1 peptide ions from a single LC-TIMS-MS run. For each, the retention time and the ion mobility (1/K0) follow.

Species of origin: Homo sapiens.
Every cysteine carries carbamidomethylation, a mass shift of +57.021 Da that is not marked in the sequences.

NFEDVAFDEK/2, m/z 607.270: 27.1 min, 1/K0 0.870